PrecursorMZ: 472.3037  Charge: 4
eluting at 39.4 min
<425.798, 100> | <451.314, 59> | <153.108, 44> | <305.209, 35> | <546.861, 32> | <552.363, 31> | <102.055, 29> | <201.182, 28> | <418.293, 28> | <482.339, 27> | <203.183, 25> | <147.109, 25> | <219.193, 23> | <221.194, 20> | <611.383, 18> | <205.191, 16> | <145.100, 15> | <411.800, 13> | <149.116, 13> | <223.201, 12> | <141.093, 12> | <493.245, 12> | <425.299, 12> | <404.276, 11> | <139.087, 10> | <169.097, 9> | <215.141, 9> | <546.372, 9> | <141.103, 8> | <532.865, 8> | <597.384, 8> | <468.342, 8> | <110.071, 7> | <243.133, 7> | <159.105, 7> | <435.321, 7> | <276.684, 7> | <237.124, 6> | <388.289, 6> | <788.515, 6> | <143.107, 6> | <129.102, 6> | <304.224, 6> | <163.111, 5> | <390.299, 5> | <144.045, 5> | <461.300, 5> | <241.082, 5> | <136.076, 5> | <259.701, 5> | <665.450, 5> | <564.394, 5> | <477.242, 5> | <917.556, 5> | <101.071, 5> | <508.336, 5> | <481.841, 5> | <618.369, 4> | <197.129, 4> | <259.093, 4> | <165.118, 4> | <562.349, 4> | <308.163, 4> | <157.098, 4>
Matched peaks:
imm. E	102.055
y2++	276.684
intact tag	305.209
a1	390.299
b1	418.293
b2++	425.798
y1	451.314
b3++	482.339
b4++	546.861
y2	552.363
b5++	611.383
y3	665.450
Best hit: [iTRAQ8plex]-LK[iTRAQ8plex]LEELTK[iTRAQ8plex], 0.99
Modified residues: an iTRAQ 8-plex tag on the N-terminus, an iTRAQ 8-plex tag on K2 and an iTRAQ 8-plex tag on K8; Formula: C65[13C]21H152N19[15N]3O23; Share of listed intensity explained: 43%; Bond coverage: 7 of 7; Residues the ladder does not order: none

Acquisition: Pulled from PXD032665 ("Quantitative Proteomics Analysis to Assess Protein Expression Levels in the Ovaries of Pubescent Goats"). The biological material was derived from Capra hircus. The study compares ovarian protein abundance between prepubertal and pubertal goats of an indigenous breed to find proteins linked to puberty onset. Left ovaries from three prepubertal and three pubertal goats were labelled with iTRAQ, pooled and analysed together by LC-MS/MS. Sample details: strain: Anhui white goat; material: ovary; itraq mix: prepubertal and pubertal ovaries. The peptides come from proteins digested with trypsin. Spectrometer: Q Exactive HF.